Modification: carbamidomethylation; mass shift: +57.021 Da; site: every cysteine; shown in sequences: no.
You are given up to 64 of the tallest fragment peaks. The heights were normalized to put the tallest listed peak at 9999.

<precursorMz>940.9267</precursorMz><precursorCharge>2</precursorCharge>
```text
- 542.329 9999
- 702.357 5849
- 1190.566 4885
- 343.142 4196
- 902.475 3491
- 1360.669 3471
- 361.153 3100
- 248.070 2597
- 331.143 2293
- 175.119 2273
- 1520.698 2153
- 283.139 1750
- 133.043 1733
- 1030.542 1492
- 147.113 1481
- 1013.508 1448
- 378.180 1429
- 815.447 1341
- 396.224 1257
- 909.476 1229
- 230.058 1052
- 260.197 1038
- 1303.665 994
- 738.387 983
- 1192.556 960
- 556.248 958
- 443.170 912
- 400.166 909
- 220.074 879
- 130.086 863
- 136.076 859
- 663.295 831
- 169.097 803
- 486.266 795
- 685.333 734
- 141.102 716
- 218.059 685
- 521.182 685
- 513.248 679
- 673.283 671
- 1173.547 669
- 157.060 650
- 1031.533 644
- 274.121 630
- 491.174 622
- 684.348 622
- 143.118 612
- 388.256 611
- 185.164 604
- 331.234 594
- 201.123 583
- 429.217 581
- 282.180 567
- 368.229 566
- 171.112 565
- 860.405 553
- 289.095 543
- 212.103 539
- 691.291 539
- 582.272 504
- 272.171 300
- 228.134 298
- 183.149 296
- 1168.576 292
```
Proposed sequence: CSLCGLCQSICPGGAIK, probability 0.99
Modified residues: only the fixed ones; Theoretical neutral mass: 1879.8413 Da; Bond coverage: 13 of 16; Observed mass: 1879.839 Da; Stretches of unproven order: C1-S2, G5-L6, P12-G13
What each peak is: 130.086 (y1-NH3) | 133.043 (a1) | 143.118 (internal GL-CO) | 147.113 (y1) | 171.112 (internal GL) | 201.123 (internal SL) | 212.103 (internal PGG) | 218.059 (internal CG) | 220.074 (a2) | 230.058 (b2-H2O) | 248.070 (b2) | 260.197 (y2) | 274.121 (internal LC) | 283.139 (internal PGGA) | 289.095 (internal CQ) | 331.143 (internal LCG) | 331.234 (y3) | 343.142 (b3-H2O) | 361.153 (b3) | 388.256 (y4) | 396.224 (internal PGGAI) | 491.174 (internal CGLC) | 521.182 (b4) | 542.329 (y6) | 663.295 (a6) | 673.283 (b6-H2O) | 685.333 (y7-NH3) | 691.291 (b6) | 702.357 (y7) | 815.447 (y8) | 902.475 (y9) | 1013.508 (y10-NH3) | 1030.542 (y10) | 1173.547 (y11-NH3) | 1190.566 (y11) | 1360.669 (y13) | 1520.698 (y14)

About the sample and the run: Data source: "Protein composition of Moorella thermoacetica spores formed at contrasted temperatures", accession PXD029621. Origin (species): Moorella thermoacetica ATCC 39073. Spores lysed by bead beating, proteins given a short SDS-PAGE migration and in-gel trypsin digestion; nanoLC C18 75-min gradient on a Q Exactive Plus, data-dependent HCD, label-free spectral counting. Sample conditions: strain: ATCC 39073; material: spores; treatment: sporulation at 55 °C; medium: meat liver agar; extract: total spore protein extract. Protein cleavage by trypsin. The spectra come from Exactive Plus, and fragmentation was by HCD.